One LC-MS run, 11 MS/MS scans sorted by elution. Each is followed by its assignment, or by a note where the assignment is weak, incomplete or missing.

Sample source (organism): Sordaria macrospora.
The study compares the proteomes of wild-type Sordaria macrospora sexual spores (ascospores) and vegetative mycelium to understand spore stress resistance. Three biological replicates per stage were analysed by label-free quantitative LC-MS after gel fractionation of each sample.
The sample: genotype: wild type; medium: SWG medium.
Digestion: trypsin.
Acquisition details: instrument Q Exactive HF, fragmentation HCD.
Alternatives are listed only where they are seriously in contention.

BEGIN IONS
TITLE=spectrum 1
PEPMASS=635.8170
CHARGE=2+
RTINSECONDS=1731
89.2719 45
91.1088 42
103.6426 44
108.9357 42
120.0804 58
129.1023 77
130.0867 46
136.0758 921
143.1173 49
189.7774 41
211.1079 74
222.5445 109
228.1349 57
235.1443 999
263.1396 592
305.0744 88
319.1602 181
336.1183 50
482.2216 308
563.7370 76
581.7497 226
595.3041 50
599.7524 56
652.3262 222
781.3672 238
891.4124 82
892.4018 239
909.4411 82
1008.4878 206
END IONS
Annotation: 319.1602 is y2+ +D[Carbamidomethyl]K, 482.2216 is y3+ +Y, 595.3041 is y4+ +I, 652.3262 is y5+ +G, 781.3672 is y6+ +E, 1008.4878 is y8+ +VQ, 263.1396 is b2+ +VY, 129.1023 is y1-H2O+, 130.0867 is y1-NH3+, 891.4124 is y7-H2O+, 892.4018 is y7-NH3+, 235.1443 is a2+, 228.1349 is internal-VQ, 336.1183 is internal-YD[Carbamidomethyl], 136.0758 is imm Y
Proposed peptide: VYVQEGIYD[Carbamidomethyl]K
Estimated confidence: favoured
Alternatives: none
Neutral mass: 1269.619 Da

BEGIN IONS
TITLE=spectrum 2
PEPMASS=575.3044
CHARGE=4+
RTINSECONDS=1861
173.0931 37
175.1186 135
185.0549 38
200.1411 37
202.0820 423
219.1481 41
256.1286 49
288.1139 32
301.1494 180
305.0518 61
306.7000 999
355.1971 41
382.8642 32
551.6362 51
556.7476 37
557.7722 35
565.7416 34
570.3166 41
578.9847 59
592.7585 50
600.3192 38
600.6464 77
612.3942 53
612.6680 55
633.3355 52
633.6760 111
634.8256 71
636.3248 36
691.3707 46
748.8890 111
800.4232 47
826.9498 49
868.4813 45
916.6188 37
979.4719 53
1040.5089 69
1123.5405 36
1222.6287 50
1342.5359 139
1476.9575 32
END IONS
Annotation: 175.1186 is y1+ +R, 612.3942 is y5+, 306.7000 is y5++, 570.3166 is y10++, 826.9498 is y15++, 551.6362 is y15+++, 600.6464 is y16+++ +M[Oxidation], 633.6760 is y17+++ +V, 202.0820 is b2+ +SN, 301.1494 is b3+ +V, 185.0549 is b2-NH3+, 173.0931 is internal-AT
Proposed peptide: SNVVVM[Oxidation]AATNRPN[Deamidated]SIDPALRR
Estimated confidence: favoured
Alternatives: SNVVVM[Oxidation]AATN[Deamidated]RPNSIDPALRR, outside chance
Neutral mass: 2297.188 Da

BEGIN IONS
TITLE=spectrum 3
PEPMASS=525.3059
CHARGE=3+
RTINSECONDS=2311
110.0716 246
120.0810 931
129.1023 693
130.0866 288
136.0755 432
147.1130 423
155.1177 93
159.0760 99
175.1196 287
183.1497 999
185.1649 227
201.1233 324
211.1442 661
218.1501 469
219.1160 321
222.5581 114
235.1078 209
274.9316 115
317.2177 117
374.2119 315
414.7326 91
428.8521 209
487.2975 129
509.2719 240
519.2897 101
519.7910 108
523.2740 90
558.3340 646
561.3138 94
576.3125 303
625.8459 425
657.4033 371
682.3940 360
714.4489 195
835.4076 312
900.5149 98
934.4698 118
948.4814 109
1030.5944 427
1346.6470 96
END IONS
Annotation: 147.1130 is y1+ +K, 218.1501 is y2+ +A, 317.2177 is y3+ +V, 714.4489 is y8+, 900.5149 is y9+ +E[Carbamidomethyl], 519.2897 is y10++ +H, 576.3125 is y12++ +GG, 625.8459 is y13++ +V, 682.3940 is y14++ +L, 211.1442 is b2+ +LP, 523.2740 is b11++, 129.1023 is y1-H2O+, 130.0866 is y1-NH3+, 201.1233 is y2-NH3+, 183.1497 is a2+, 561.3138 is internal-PLVGGH, 110.0716 is imm H, 519.7910 is y10++ isotope
Proposed peptide: LPLVGGHE[Carbamidomethyl]GAGIVVAK
Estimated confidence: favoured
Alternatives: LPLVGGH[Carbamidomethyl]EGAGIVVAK, outside chance
Neutral mass: 1572.896 Da

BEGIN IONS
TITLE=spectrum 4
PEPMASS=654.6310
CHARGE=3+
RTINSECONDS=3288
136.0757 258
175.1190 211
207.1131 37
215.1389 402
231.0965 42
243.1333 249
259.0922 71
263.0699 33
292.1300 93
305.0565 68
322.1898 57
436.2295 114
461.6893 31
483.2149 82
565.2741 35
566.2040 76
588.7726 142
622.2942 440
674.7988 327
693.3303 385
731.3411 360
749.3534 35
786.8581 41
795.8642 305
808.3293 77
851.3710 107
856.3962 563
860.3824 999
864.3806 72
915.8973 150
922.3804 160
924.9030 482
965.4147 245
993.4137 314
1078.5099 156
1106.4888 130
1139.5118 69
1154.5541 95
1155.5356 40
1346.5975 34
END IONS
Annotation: 175.1190 is y1+ +R, 322.1898 is y2+ +F, 436.2295 is y3+ +N, 565.2741 is y4+ +E, 622.2942 is y5+ +G, 693.3303 is y6+ +A, 856.3962 is y7+ +Y, 1154.5541 is y10+ +NAI, 674.7988 is y12++ +GD[Cation:Na], 731.3411 is y13++ +L, 795.8642 is y14++ +E, 860.3824 is y15++ +E, 924.9030 is y16++ +E, 243.1333 is b2+ +IE, 808.3293 is b7+, 922.3804 is b8+ +N, 993.4137 is b9+ +A, 1106.4888 is b10+ +I, 786.8581 is y14-H2O++, 851.3710 is y15-H2O++, 915.8973 is y16-H2O++, 483.2149 is b4-H2O+, 215.1389 is a2+, 965.4147 is a9+, 1078.5099 is a10+, 231.0965 is internal-EE-CO, 259.0922 is internal-EE, 292.1300 is internal-YAG, 136.0757 is imm Y
Proposed peptide: IEEELGDNAIYAGENFR and a sodium ion in place of a proton (+21.982 Da), position not fixed by the fragments
Estimated confidence: probable
Alternatives: none
Source protein: Enolase (SMACR_00379, A0A8S8ZQ61)
Organism: Sordaria macrospora
Neutral mass: 1960.871 Da

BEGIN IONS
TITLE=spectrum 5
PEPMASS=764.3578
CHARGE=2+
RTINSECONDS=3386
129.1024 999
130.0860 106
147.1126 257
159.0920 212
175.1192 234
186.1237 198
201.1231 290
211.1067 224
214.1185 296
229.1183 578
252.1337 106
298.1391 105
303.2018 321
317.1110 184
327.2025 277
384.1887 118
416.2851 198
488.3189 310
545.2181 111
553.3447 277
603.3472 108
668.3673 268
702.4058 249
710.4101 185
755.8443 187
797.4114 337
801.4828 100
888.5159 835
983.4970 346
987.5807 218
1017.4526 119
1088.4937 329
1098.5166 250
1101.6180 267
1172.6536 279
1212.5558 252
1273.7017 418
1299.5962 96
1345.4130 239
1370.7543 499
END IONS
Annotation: 147.1126 is y1+ +K, 303.2018 is y3+ +GV, 416.2851 is y4+ +L, 553.3447 is y5+ +H, 668.3673 is y6+ +D, 797.4114 is y7+ +E, 983.4970 is y8+ +W, 1098.5166 is y9+ +D, 1212.5558 is y10+ +N, 1299.5962 is y11+ +S, 229.1183 is b2+ +[Formyl]-SL, 545.2181 is b5+ +SND, 129.1024 is y1-H2O+, 130.0860 is y1-NH3+, 211.1067 is b2-H2O+, 298.1391 is b3-H2O+, 201.1231 is a2+, 755.8443 is parent-NH3++, 159.0920 is imm W
Proposed peptide: [Formyl]-SLSNDWEDHLGVK
Estimated confidence: favoured
Alternatives: S[Formyl]LSNDWEDHLGVK, outside chance
Source protein: Histidine kinase/HSP90-like ATPase domain-containing protein (SMACR_04445, A0A8S8ZWW4)
Organism: Sordaria macrospora
Neutral mass: 1526.701 Da

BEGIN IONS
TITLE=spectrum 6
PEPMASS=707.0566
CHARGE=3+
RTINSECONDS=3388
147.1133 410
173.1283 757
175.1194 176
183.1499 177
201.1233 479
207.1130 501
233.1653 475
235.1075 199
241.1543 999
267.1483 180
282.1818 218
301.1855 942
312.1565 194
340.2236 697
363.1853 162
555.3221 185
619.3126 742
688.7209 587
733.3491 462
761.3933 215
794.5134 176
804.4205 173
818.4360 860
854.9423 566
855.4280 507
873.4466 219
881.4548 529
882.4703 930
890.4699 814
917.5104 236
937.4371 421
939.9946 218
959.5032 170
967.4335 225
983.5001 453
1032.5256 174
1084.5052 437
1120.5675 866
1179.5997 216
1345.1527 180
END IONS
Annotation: 147.1133 is y1+ +K, 363.1853 is y3+ +SE, 882.4703 is y8+, 983.5001 is y9+ +T, 1120.5675 is y10+ +H, 804.4205 is y15++, 854.9423 is y16++ +T, 890.4699 is y17++ +A, 939.9946 is y18++ +V, 241.1543 is b2+ +[Formyl]-VI, 340.2236 is b3+ +V, 881.4548 is y17-H2O++
Proposed peptide: [Formyl]-VIVATSSSLLHTPHTLASEK
Estimated confidence: outside chance
Alternatives: none
Neutral mass: 2118.148 Da

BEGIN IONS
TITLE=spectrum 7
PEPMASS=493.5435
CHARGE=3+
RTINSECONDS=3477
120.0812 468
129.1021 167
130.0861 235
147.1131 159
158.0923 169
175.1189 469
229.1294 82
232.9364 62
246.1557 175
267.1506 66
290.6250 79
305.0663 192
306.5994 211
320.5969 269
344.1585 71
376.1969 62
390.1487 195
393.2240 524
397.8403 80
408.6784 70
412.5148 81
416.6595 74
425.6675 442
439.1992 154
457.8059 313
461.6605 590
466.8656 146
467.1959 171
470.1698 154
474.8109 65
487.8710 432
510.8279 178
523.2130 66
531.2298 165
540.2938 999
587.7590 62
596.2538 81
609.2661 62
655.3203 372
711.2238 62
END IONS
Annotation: 175.1189 is y1+ +R, 246.1557 is y2+ +A, 393.2240 is y3+ +F, 540.2938 is y4+ +F, 655.3203 is y5+ +D, 412.5148 is y10+++, 711.2238 is b6+, 158.0923 is y1-NH3+, 229.1294 is y2-NH3+, 376.1969 is y3-NH3+, 609.2661 is y10-H2O++, 487.8710 is parent-NH3+++, 120.0812 is imm F
Proposed peptide: QDTQEAIDFFAR, carrying a calcium ion in place of two protons (+37.947 Da) at an undetermined site
Estimated confidence: probable
Alternatives: none
Source protein: alcohol dehydrogenase (SMACR_02442, A0A8S8ZTK0)
Organism: Sordaria macrospora
Neutral mass: 1477.609 Da

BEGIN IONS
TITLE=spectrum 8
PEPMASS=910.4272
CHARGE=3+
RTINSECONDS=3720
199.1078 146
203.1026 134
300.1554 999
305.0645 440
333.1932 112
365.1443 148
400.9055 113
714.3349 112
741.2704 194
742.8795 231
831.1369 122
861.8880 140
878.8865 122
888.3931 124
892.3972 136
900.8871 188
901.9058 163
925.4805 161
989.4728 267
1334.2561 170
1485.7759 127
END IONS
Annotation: 333.1932 is y2+ +WK, 989.4728 is y8+, 742.8795 is y13++, 925.4805 is y8-CH4SO+, 741.2704 is b7-H2O+, 861.8880 is b15-NH3++, 199.1078 is a2+
Proposed peptide: EPSSENDIWWGPVNKPM[Oxidation]SPEVWK as its M+1 isotope
Estimated confidence: uncertain
Alternatives: none
Neutral mass: 2728.260 Da (M+1 peak)

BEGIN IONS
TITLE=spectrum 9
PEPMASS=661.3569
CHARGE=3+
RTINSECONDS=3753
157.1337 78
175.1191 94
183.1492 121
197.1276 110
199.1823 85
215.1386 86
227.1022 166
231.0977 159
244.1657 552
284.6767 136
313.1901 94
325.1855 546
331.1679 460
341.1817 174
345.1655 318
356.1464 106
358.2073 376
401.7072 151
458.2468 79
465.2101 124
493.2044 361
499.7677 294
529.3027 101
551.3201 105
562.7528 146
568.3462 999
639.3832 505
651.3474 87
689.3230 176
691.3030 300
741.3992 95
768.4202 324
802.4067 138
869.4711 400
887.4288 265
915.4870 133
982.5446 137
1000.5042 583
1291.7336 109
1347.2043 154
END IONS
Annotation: 244.1657 is y2+ +PK, 358.2073 is y3+ +N, 568.3462 is y5+ +PI, 284.6767 is y5++, 639.3832 is y6+ +A, 768.4202 is y7+ +E, 869.4711 is y8+ +T, 982.5446 is y9+ +L, 691.3030 is b6+, 887.4288 is b8+ +PV, 1000.5042 is b9+ +L, 341.1817 is y3-NH3+, 551.3201 is y5-NH3+, 197.1276 is internal-PV, 215.1386 is internal-LT, 227.1022 is internal-PE, 231.0977 is internal-TE, 325.1855 is internal-PIN, 356.1464 is internal-PEE, 493.2044 is internal-PEEH, 689.3230 is internal-PEEHPV
Proposed peptide: [Formyl]-VAPEEHPVLLTEAPINPK
Estimated confidence: probable
Alternatives: none
Source protein: Actin (SMACR_04416, A0A8S8ZT67)
Organism: Sordaria macrospora
Neutral mass: 1981.049 Da

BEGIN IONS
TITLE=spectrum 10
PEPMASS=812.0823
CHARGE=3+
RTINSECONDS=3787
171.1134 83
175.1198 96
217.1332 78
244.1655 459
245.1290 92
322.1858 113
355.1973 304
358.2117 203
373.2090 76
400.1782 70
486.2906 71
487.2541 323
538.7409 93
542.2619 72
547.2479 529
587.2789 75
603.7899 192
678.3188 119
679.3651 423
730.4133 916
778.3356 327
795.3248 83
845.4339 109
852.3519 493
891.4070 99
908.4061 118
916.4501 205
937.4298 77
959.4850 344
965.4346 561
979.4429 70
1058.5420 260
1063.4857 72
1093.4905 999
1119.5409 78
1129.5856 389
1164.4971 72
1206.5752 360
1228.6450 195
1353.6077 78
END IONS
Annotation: 244.1655 is y2+ +PK, 373.2090 is y3+ +E, 486.2906 is y4+ +I, 730.4133 is y6+ +PF, 845.4339 is y7+ +D, 959.4850 is y8+ +N, 1058.5420 is y9+ +V, 1129.5856 is y10+ +A, 1228.6450 is y11+ +V, 852.3519 is b7+, 965.4346 is b8+ +I, 1093.4905 is b9+ +Q, 547.2479 is b9++, 1206.5752 is b10+ +I, 603.7899 is b10++, 355.1973 is y3-H2O+, 538.7409 is b9-NH3++, 171.1134 is internal-VA, 217.1332 is internal-PF-CO, 245.1290 is internal-PF, 358.2117 is internal-PFI, 487.2541 is internal-PFIE
Proposed peptide: NAIEH[Carbamidomethyl]DDIQIVAVNDPFIEPK
Estimated confidence: outside chance
Alternatives: NAIEHD[Carbamidomethyl]DIQIVAVNDPFIEPK, outside chance; NAIEHDD[Carbamidomethyl]IQIVAVNDPFIEPK, outside chance; NAIE[Carbamidomethyl]HDDIQIVAVNDPFIEPK, outside chance
Neutral mass: 2433.225 Da

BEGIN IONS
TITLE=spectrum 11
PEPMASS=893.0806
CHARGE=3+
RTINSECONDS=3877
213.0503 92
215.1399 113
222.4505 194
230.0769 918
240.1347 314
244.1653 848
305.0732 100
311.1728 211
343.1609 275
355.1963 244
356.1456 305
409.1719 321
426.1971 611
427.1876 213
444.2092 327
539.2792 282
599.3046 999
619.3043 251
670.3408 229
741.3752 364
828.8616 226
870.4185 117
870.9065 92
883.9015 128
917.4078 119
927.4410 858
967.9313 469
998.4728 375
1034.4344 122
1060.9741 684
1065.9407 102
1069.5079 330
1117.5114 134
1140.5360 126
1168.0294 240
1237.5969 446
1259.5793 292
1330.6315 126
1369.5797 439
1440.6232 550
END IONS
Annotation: 244.1653 is y2+ +PK, 599.3046 is y5+ +PEE, 670.3408 is y6+ +A, 741.3752 is y7+ +A, 870.4185 is y8+ +E, 927.4410 is y9+ +G, 998.4728 is y10+ +A, 1069.5079 is y11+ +A, 1237.5969 is y13+ +PA, 619.3043 is y13++, 917.4078 is y19++, 967.9313 is y20++ +T, 1060.9741 is y21++ +W, 1117.5114 is y22++ +L, 1168.0294 is y23++ +T, 230.0769 is b2+ +DN, 343.1609 is b3+ +L, 444.2092 is b4+ +T, 1369.5797 is b12+, 1440.6232 is b13+ +A, 355.1963 is y3-H2O+, 213.0503 is b2-NH3+, 426.1971 is b4-H2O+, 539.2792 is b5-H2O+, 215.1399 is internal-LT, 240.1347 is internal-APA, 311.1728 is internal-APAA, 356.1456 is internal-PEE
Proposed peptide: DNLTLWTSSEAEAPAAAGEAAPEEPK and a sodium ion in place of a proton (+21.982 Da), position not fixed by the fragments
Estimated confidence: probable
Alternatives: none
Source protein: 14-3-3 domain-containing protein (SMACR_00625, A0A8S8ZRF9)
Organism: Sordaria macrospora
Neutral mass: 2676.220 Da